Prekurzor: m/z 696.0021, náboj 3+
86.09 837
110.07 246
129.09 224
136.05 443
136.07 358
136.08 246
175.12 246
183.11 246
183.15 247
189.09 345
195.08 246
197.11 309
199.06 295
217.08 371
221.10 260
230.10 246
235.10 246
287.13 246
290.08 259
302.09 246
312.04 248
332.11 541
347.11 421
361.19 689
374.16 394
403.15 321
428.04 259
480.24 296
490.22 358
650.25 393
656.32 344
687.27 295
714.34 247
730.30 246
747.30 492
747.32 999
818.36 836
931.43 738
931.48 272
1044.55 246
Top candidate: SEDAPITAEQLLAPC[Carbamidomethyl]EGER
Conf.: high
Modified residues: carbamidomethylation on C15 | Elemental formula: C86H140N24O34S | Explained intensity: 34% | Cleavages seen: 8 of 18 | Neutral mass: 2084.984 Da | Order not shown by the fragments: S1-E2, A4-T7, A8-L11, L12-A13, G17-R19
Fragment annotation: y3 361.19, y4 490.22, y5 650.25, y6 747.30, y6++ 374.16, y8 931.43, b2 217.08, b3 332.11, b7 714.34, y2-NH3 287.13, y6-NH3 730.30, a2 189.09

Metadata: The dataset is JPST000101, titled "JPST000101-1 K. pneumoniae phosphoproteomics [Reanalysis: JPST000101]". Sample species: Klebsiella pneumoniae. Digestion protease: trypsin. Instrument = TripleTOF 5600.